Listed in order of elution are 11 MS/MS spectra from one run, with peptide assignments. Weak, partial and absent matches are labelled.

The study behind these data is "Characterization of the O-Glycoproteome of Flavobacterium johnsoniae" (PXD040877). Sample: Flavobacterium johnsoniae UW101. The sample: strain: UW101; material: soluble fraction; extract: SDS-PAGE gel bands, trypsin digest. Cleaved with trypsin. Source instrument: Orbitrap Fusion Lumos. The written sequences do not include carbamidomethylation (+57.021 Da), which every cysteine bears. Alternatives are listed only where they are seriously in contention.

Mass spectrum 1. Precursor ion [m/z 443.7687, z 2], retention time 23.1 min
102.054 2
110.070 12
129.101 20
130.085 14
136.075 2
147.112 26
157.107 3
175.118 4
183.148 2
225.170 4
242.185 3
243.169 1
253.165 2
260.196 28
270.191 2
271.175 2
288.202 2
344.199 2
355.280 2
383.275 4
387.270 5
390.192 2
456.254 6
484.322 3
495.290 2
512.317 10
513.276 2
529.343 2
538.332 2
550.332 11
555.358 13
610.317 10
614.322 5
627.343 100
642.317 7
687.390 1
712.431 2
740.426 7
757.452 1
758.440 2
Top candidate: unassigned
Precursor neutral mass: 885.523 Da

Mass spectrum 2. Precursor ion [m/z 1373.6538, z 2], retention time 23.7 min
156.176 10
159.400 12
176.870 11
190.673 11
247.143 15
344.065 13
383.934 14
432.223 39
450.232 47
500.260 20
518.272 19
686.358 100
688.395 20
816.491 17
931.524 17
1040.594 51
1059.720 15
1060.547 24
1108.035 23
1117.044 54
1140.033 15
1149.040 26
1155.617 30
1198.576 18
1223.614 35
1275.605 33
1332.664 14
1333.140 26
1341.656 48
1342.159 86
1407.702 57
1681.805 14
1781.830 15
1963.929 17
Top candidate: GTKYPATM(+15.99)VTTGDHDDRVVPAHSFK
Confidence: 0.90
Mass error: -9.1 ppm
Protein: prolyl oligopeptidase (Fjoh_1313, A5FKD2)
Protein positions: 619-643
Organism: Flavobacterium johnsoniae
Precursor neutral mass: 2745.293 Da
Stretches of unproven order: G1-Y4, P5-V9, T10-D13, H14-D15, R17-V19, P20-A21, H22-K25
Ion assignments: 432.223 [b(4)-H2O], 450.232 [b(4)], 500.260 [y(4)-H2O], 518.272 [y(4)], 686.358 [y(6)], 1040.594 [y(9)], 1117.044 [y(21)-CH4SO²⁺], 1140.033 [y(21)-H2O²⁺], 1149.040 [y(21)²⁺], 1155.617 [y(10)], 1275.605 [b(13)-CH4SO], 1341.656 [precursor-CH4SO²⁺], 1342.159 [precursor-CH4SO²⁺ 13C], 1407.702 [y(12)], 1781.830 [y(16)]

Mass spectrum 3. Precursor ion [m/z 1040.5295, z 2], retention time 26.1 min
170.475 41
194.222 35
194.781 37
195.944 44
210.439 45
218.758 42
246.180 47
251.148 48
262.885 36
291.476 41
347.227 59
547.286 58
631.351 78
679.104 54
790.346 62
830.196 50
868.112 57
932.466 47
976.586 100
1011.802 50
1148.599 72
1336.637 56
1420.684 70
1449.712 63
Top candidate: KAAEFLGTDHHEIHFTVK
Confidence: 0.90
Mass error: -4.5 ppm
Protein: asparagine synthase (glutamine-hydrolyzing) (Fjoh_2252, A5FHP0)
Protein positions: 269-286
Organism: Flavobacterium johnsoniae
Precursor neutral mass: 2079.044 Da
Stretches of unproven order: K1-F5, G7-E12, H14-F15, V17-K18
Ion assignments: 246.180 [y(2)], 347.227 [y(3)], 547.286 [b(5)], 631.351 [y(5)], 932.466 [y(16)-NH3²⁺], 1336.637 [b(12)], 1420.684 [y(12)], 1449.712 [b(13)]

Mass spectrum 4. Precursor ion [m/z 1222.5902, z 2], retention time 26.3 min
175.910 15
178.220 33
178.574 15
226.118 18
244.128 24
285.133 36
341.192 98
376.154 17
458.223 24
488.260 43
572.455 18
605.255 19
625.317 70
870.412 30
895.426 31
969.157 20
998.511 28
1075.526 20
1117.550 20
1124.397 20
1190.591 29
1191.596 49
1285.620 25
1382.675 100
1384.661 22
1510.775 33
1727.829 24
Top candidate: VDKDM(+15.99)ITDKPEGFEVVHFHGK
Confidence: 0.90
Mass error: -7.5 ppm
Protein: DNA 3'-5' helicase (Fjoh_3773, A5FDD0)
Protein positions: 307-327
Organism: Flavobacterium johnsoniae
Precursor neutral mass: 2443.166 Da
Stretches of unproven order: V1-D4, I6-D8, E11-V16, H19-K21
Ion assignments: 244.128 [DK internal], 285.133 [HF internal], 341.192 [y(3)], 376.154 [DM(+15.99)I internal], 458.223 [b(4)], 488.260 [y(4)], 605.255 [b(5)], 625.317 [y(5)], 870.412 [b(8)-CH4SO], 998.511 [b(9)-CH4SO], 1190.591 [precursor-CH4SO²⁺], 1285.620 [y(11)], 1382.675 [y(12)], 1510.775 [y(13)]

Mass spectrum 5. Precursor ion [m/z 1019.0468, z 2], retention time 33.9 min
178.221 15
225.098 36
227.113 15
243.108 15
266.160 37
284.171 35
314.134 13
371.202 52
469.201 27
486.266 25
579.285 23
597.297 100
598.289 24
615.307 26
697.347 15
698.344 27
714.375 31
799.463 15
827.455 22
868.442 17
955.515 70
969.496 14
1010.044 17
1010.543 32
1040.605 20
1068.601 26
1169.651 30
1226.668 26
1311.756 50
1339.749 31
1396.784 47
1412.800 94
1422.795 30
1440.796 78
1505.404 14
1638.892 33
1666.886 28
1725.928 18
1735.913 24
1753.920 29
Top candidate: SRIEEVIQLTGLTPESHK
Confidence: 0.99
Mass error: -5.5 ppm
Protein: GldA (gldA, A5FJR5)
Protein positions: 108-125
Organism: Flavobacterium johnsoniae
Precursor neutral mass: 2036.079 Da
Stretches of unproven order: S1-E4, P14-E15, H17-K18
Ion assignments: 225.098 [SH internal], 227.113 [b(2)-NH3], 266.160 [y(2)-H2O], 284.171 [y(2)], 314.134 [PES internal], 371.202 [y(3)], 486.266 [b(4)], 579.285 [y(5)-H2O], 597.297 [y(5)], 598.289 [b(5)-NH3], 615.307 [b(5)], 697.347 [b(6)-NH3], 698.344 [y(6)], 714.375 [b(6)], 799.463 [a(7)], 827.455 [b(7)], 868.442 [y(8)], 955.515 [b(8)], 969.496 [y(9)], 1010.044 [precursor-H2O²⁺], 1010.543 [precursor-NH3²⁺], 1040.605 [a(9)], 1068.601 [b(9)], 1169.651 [b(10)], 1226.668 [b(11)], 1311.756 [a(12)], 1339.749 [b(12)], 1412.800 [a(13)], 1422.795 [y(13)], 1440.796 [b(13)], 1638.892 [a(15)], 1666.886 [b(15)], 1725.928 [a(16)], 1735.913 [b(16)-H2O], 1753.920 [b(16)]

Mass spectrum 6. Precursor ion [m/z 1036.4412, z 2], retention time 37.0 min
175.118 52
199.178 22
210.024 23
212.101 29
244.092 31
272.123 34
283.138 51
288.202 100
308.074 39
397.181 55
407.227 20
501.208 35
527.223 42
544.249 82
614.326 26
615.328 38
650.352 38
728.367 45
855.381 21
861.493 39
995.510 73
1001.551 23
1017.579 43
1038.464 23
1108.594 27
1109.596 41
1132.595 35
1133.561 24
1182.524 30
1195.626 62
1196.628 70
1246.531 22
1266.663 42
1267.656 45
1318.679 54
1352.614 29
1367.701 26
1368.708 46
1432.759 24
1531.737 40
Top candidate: M(+15.99)CQTCLEEYLNPNDIR
Confidence: 0.90
Mass error: -6.3 ppm
Protein: Carbamoyltransferase (Fjoh_3910, A5FCZ2)
Protein positions: 158-173
Organism: Flavobacterium johnsoniae
Precursor neutral mass: 2070.868 Da
Stretches of unproven order: M1-C2, Q3-E7, E8-L10, P12-D14
Ion assignments: 175.118 [y(1)], 288.202 [y(2)], 308.074 [b(2)], 614.326 [y(5)], 728.367 [y(6)], 1133.561 [y(9)]

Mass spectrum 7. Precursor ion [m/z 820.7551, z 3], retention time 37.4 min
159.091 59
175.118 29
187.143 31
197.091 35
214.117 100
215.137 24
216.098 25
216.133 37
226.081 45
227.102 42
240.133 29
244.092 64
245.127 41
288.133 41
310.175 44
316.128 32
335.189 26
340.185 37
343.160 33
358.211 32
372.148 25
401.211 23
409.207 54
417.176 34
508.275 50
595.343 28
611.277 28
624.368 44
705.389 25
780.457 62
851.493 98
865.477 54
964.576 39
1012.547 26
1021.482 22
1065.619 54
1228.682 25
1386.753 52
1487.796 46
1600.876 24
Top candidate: VNETTWELTGTYTIAGVSKVYK
Confidence: 0.99
Mass error: -6.1 ppm
Protein: Lipid/polyisoprenoid-binding YceI-like domain-containing protein (Fjoh_1780, A5FJ04)
Protein positions: 118-139
Organism: Flavobacterium johnsoniae
Precursor neutral mass: 2459.243 Da
Stretches of unproven order: V1-N2, T4-W6, G10-T11, G16-V17, S18-V20, Y21-K22
Ion assignments: 159.091 [imm(W)], 187.143 [LT-CO internal], 197.091 [b(2)-NH3], 214.117 [b(2)], 215.137 [LT internal], 216.098 [NE-CO internal], 216.133 [SK internal], 226.081 [NE-H2O internal], 244.092 [NE internal], 288.133 [TW internal], 310.175 [y(2)], 316.128 [WE internal], 343.160 [b(3)], 417.176 [TWE internal], 624.368 [y(5)], 780.457 [y(7)], 851.493 [y(8)], 865.477 [y(16)²⁺], 964.576 [y(9)], 1065.619 [y(10)], 1228.682 [y(11)], 1386.753 [y(13)], 1487.796 [y(14)], 1600.876 [y(15)]

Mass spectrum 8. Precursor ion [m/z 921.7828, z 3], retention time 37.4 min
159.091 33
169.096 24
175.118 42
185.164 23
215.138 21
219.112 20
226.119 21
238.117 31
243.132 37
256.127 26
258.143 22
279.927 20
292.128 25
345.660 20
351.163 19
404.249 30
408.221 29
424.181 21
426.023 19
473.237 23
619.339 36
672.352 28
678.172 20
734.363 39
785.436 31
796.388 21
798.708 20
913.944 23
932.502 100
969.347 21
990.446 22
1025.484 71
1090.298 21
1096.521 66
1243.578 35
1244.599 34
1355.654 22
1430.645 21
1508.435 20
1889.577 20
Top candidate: KVDSIELFPASEGFFAYQDSQKEK
Confidence: 0.90
Mass error: -6.3 ppm
Protein: GH3 auxin-responsive promoter (Fjoh_1025, A5FL67)
Protein positions: 265-288
Organism: Flavobacterium johnsoniae
Precursor neutral mass: 2762.327 Da
Stretches of unproven order: K1-E6, P9-F14, Y17-Q18, S20-Q21, E23-K24
Ion assignments: 169.096 [PA internal], 215.138 [IE-CO internal], 219.112 [FA internal], 238.117 [PAS-H2O internal], 243.132 [IE internal], 256.127 [PAS internal], 258.143 [y(2)-H2O], 292.128 [YQ internal], 404.249 [y(3)], 619.339 [y(5)], 672.352 [b(6)], 734.363 [y(6)], 785.436 [b(7)], 932.502 [b(8)], 1025.484 [y(8)], 1096.521 [y(9)], 1243.578 [y(10)], 1244.599 [b(22)²⁺], 1430.645 [y(12)-NH3]

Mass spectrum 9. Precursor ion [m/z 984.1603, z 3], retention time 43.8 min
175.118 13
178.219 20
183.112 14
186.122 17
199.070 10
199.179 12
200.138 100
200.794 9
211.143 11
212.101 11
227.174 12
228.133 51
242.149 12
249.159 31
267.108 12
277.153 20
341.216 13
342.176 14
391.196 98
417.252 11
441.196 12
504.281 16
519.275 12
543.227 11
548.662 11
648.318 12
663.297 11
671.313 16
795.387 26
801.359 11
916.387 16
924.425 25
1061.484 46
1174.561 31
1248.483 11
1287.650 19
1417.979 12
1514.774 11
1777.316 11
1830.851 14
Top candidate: NLYLLQNVYGEENIIIHEFEKEDK
Confidence: 0.90
Mass error: -5.7 ppm
Protein: Uncharacterized protein (Fjoh_0344, A5FN39)
Protein positions: 23-46
Organism: Flavobacterium johnsoniae
Precursor neutral mass: 2949.459 Da
Stretches of unproven order: N1-L2, L5-E12, N13-I14, K21-K24
Ion assignments: 199.179 [LL-CO internal], 200.138 [a(2)], 227.174 [LL internal], 228.133 [b(2)], 242.149 [LQ internal], 249.159 [LY-CO internal], 267.108 [HE internal], 277.153 [LY internal], 341.216 [NII internal], 342.176 [QNV internal], 391.196 [b(3)], 504.281 [b(4)], 519.275 [y(4)], 648.318 [y(5)], 795.387 [y(6)], 924.425 [y(7)], 1061.484 [y(8)], 1174.561 [y(9)], 1287.650 [y(10)], 1514.774 [y(12)]

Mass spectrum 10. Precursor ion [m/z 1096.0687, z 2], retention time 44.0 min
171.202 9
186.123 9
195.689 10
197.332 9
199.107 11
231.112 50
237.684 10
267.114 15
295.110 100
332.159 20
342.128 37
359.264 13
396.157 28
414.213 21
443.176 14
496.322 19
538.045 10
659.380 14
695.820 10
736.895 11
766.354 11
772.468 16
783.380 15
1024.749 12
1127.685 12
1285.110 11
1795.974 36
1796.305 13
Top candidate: M(+15.99)FTPEDITNLQLIYHLVK
Confidence: 0.90
Mass error: -7.6 ppm
Protein: Transcriptional regulator (Fjoh_1892, A5FIP7)
Protein positions: 49-66
Organism: Flavobacterium johnsoniae
Precursor neutral mass: 2190.123 Da
Stretches of unproven order: M1-F2, P4-L12, L16-K18
Ion assignments: 199.107 [TP internal], 231.112 [b(2)-CH4SO], 267.114 [a(2)], 295.110 [b(2)], 332.159 [b(3)-CH4SO], 342.128 [PED internal], 359.264 [y(3)], 396.157 [b(3)], 414.213 [IYH internal], 443.176 [TPED internal], 496.322 [y(4)], 659.380 [y(5)], 772.468 [y(6)], 1795.974 [y(15)]

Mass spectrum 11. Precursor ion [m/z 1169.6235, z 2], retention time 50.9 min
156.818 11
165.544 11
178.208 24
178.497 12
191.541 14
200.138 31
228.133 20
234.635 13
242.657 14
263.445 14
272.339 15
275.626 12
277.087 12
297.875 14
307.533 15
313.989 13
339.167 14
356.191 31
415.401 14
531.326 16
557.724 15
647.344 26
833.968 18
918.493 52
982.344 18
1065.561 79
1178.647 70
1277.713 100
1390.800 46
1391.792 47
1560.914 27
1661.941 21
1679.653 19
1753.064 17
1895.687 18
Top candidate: NLQSSM(+15.99)TGLIVIFSALGGTLGSR
Confidence: 0.90
Mass error: -1.6 ppm
Protein: Major facilitator superfamily MFS_1 (Fjoh_1261, A5FKH0)
Protein positions: 343-365
Organism: Flavobacterium johnsoniae
Precursor neutral mass: 2337.232 Da
Stretches of unproven order: N1-L2, S4-M6, G8-L9, S14-L16, G17-R23
Ion assignments: 200.138 [a(2)], 228.133 [b(2)], 339.167 [b(3)-NH3], 356.191 [b(3)], 647.344 [y(7)], 918.493 [y(10)], 1065.561 [y(11)], 1178.647 [y(12)], 1277.713 [y(13)], 1390.800 [y(14)], 1391.792 [y(14) 13C], 1560.914 [y(16)], 1661.941 [y(17)]